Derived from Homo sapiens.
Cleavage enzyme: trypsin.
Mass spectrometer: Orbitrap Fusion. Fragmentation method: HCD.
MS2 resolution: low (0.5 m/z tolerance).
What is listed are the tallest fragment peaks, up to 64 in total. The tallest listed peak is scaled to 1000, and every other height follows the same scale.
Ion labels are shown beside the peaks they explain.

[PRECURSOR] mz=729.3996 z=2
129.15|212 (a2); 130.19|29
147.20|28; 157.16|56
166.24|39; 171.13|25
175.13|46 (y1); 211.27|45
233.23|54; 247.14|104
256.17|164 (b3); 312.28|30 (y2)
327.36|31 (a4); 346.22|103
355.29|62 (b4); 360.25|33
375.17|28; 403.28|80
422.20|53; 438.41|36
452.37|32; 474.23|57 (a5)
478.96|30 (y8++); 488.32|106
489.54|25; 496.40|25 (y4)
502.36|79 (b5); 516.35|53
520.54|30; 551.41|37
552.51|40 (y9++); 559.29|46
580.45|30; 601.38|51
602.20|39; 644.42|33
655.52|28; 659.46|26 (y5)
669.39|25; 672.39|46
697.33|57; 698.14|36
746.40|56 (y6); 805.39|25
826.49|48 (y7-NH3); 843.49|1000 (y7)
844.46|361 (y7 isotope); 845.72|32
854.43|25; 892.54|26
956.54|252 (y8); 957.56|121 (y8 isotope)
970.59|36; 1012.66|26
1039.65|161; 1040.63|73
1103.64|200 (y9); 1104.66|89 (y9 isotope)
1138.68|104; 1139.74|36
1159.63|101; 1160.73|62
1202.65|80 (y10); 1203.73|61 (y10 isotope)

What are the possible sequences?
1. GVVVM[Oxidation]IPSYALHR 99%